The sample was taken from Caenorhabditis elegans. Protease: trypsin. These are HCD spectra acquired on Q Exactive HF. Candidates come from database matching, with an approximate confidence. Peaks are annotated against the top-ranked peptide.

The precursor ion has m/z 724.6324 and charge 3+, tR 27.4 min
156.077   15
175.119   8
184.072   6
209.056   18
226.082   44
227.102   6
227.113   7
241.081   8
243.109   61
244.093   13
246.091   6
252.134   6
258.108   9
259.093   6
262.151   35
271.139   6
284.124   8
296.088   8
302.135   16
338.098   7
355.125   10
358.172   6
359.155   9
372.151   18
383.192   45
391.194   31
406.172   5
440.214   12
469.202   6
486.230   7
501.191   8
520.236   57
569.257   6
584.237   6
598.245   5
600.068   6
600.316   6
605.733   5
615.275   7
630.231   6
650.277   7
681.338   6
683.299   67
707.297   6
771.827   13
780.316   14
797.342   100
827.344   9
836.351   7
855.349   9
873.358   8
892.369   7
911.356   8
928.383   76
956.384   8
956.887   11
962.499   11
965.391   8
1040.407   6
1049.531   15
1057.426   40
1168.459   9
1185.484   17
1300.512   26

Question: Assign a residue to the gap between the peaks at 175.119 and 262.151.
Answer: The match is serine (S): gap 87.032, residue mass 87.032.

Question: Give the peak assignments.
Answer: 175.119 y1, 262.151 y2, 391.194 y3, 520.236 y4, 683.299 y5, 797.342 y6, 928.383 y7, 1057.426 y8, 1185.484 y9, 1300.512 y10, 771.827 y11²⁺, 836.351 y12²⁺, 965.391 y14²⁺, 243.109 b2, 372.151 b3, 501.191 b4, 630.231 b5, 780.316 y6-NH3, 911.356 y7-NH3, 1040.407 y8-NH3, 1168.459 y9-NH3, 584.237 y9-H2O²⁺, 827.344 y12-H2O²⁺, 956.384 y14-H2O²⁺, 956.887 y14-NH3²⁺, 226.082 b2-NH3, 355.125 b3-NH3, 855.349 b6-NH3, 241.081 int EE-H2O, 244.093 int DQ, 246.091 int MN, 258.108 int QE, 259.093 int EE, 358.172 int K[GG]D, 486.230 int K[GG]DQ, 615.275 int EK[GG]DQ

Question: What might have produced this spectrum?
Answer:
1) NQEEEK[GG]DQEMNYEESR (firm, 99%)

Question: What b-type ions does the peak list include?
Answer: b2, b3, b4 and b5.